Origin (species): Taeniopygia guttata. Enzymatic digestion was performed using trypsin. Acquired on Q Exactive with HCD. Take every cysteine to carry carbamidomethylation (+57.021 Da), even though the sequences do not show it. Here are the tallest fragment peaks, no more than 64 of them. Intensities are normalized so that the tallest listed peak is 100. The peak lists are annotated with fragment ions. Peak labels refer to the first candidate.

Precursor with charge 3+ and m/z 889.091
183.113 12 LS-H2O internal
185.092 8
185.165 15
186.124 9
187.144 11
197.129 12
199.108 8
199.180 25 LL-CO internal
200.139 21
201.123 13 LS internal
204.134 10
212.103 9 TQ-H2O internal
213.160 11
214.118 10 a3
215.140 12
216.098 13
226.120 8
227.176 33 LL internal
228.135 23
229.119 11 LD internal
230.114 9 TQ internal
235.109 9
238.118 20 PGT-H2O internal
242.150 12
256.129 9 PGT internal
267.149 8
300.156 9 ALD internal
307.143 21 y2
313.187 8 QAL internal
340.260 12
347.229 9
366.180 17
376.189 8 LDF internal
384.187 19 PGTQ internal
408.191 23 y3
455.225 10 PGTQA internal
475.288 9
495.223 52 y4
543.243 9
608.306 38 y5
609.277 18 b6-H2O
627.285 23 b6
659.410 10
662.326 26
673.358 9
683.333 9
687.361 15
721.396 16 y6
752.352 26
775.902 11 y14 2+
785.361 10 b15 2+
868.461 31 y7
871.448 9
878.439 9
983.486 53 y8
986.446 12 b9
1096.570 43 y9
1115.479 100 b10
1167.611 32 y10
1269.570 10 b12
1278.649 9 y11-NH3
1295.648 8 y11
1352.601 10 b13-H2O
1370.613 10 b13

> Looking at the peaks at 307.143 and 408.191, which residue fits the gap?
The two peaks differ by 101.048; this matches threonine (T), residue mass 101.048.

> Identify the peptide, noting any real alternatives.
SGPFTHPDFEPGTQALDFLLSTCK
Match confidence: very strong

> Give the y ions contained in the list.
y2, y3, y4, y5, y6, y7, y8, y9, y10, y11 and y14.

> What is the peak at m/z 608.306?
m/z 608.306 is labelled y5, which refers to the last 5 residues (LSTCK), charge 1+.

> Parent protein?
NEDD8-activating enzyme E1 catalytic subunit (UBA3, H1A1K4), residues 27 to 50.

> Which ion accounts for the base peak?
At m/z 1115.479 the ion is b10, which denotes the first 10 residues (SGPFTHPDFE), charge 1+.